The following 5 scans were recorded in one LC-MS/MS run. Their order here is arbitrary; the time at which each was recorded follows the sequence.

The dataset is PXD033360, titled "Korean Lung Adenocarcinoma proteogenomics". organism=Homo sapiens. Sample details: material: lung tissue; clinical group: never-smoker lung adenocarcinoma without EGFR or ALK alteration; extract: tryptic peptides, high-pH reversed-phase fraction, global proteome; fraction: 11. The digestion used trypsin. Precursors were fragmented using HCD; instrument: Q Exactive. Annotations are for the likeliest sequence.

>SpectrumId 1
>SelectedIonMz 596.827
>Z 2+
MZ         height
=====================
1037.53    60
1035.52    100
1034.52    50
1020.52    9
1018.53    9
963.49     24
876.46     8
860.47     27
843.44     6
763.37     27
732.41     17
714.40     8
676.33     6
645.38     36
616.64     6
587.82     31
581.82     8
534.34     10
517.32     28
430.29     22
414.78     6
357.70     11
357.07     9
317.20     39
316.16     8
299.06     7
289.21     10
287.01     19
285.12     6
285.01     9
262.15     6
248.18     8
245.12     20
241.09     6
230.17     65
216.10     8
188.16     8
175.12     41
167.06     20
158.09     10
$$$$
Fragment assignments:
158.09,y1-NH3
175.12,y1
216.10,int SQ
230.17,cleaved tag
245.12,y2-NH3
262.15,y2
289.21,a1
316.16,y3-NH3
317.20,b1
430.29,b2
517.32,b3
587.82,precursor-H2O++
645.38,b4
714.40,b5-H2O
732.41,b5
763.37,y7
843.44,b6-NH3
860.47,b6
876.46,y8
1018.53,b8
Sequence: [TMT6plex]-SLSQSQASR [near certain, 99%]
Retention time: 76.5 min

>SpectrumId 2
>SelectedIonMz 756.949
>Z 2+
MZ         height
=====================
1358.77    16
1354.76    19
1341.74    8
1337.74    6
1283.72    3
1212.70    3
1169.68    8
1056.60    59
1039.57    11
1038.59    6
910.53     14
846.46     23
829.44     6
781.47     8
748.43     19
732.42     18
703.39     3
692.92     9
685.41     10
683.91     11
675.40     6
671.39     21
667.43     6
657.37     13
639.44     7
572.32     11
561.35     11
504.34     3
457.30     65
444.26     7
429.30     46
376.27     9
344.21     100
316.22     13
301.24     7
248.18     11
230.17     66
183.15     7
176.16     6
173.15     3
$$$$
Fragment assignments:
230.17,cleaved tag
316.22,a1
344.21,b1
429.30,a2
457.30,b2
504.34,y2
561.35,y3
639.44,a4
667.43,b4
675.40,y4
683.91,b9++
732.42,y5
748.43,precursor-NH3++
781.47,b5
829.44,y6-NH3
846.46,y6
1039.57,y8-NH3
1056.60,y8
1169.68,y9
Sequence: [TMT6plex]-NLPINGNGK[TMT6plex]Q [near certain, 99%]
Retention time: 113.8 min

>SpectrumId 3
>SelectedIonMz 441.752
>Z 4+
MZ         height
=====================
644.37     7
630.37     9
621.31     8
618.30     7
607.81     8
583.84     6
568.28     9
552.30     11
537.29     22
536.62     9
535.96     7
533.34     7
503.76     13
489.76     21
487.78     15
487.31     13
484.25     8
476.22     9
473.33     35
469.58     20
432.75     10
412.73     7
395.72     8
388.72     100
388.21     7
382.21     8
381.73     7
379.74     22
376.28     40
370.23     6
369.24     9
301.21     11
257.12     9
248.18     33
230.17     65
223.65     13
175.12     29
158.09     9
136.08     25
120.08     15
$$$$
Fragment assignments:
120.08,imm(F)
230.17,cleaved tag
376.28,y1
379.74,y4++
395.72,b4++
473.33,y2
487.78,y6++
503.76,b6++
533.34,b2
552.30,y7++
568.28,b7++
607.81,y8-NH3++
644.37,b3-NH3
Sequence: [TMT6plex]-RFQESEERPK[TMT6plex] [near certain, 99%]
Retention time: 80.7 min

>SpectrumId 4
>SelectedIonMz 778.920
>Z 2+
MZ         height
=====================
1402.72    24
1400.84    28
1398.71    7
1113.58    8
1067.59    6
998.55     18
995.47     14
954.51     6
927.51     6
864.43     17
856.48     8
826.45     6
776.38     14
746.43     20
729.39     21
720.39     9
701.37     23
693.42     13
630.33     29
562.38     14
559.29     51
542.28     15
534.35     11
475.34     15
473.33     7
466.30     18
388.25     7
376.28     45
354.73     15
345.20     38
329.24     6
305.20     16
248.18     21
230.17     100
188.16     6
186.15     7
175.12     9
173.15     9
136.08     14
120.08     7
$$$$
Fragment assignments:
136.08,imm(Y)
230.17,cleaved tag
345.20,b1
475.34,y2
559.29,b3
562.38,y3
630.33,b4
693.42,y4
701.37,b5
720.39,b9++
856.48,y5
864.43,b6
927.51,y6
995.47,b7
998.55,y7
1113.58,y8
Sequence: [TMT6plex]-DVDAAYMSK[TMT6plex]V [near certain, 99%]
Retention time: 143.8 min

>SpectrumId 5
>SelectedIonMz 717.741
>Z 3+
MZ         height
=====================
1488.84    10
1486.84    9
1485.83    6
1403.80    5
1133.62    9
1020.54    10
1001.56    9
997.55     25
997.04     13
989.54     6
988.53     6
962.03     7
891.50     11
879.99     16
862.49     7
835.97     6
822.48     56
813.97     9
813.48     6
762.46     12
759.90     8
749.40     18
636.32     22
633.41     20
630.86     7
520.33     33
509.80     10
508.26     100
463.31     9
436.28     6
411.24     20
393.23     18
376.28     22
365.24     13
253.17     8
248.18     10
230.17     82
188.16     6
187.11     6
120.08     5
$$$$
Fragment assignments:
230.17,cleaved tag
365.24,a1
376.28,y1
393.23,b1
463.31,y2
508.26,b2
509.80,b6++
520.33,y3
630.86,b8++
633.41,y4
636.32,b3
749.40,b4
759.90,b10++
762.46,y5
813.48,y12-H2O++
813.97,y12-NH3++
822.48,y12++
862.49,b5
879.99,y13++
891.50,y6
1001.56,b6-NH3
1020.54,y7
1133.62,y8
Sequence: [TMT6plex]-YN[Deamidated]QLLRIEEELGSK[TMT6plex] [near certain, 99%]
Retention time: 164.5 min